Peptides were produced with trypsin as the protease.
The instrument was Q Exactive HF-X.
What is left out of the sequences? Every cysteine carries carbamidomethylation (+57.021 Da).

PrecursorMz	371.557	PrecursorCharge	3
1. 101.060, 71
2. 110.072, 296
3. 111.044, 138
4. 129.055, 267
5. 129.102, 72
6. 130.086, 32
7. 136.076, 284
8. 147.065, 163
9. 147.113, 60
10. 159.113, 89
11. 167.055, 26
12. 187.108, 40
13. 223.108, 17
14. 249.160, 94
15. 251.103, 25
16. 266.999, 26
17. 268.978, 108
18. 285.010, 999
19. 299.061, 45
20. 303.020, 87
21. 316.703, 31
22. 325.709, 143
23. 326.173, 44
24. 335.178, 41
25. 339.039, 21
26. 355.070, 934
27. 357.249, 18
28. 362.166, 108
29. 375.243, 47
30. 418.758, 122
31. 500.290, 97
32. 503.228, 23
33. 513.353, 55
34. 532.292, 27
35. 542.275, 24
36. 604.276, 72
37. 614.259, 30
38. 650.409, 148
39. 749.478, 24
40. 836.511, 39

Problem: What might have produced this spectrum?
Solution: LYSVHRPIK
Confidence: confident, 99%
Other possibilities: none in contention

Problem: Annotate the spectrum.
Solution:
110.072 → H immonium
129.102 → y1-H2O
130.086 → y1-NH3
136.076 → Y immonium
147.113 → y1
249.160 → a2
325.709 → y5(2+)
357.249 → y3
375.243 → y6(2+)
418.758 → y7(2+)
500.290 → y8(2+)
513.353 → y4
650.409 → y5
749.478 → y6
836.511 → y7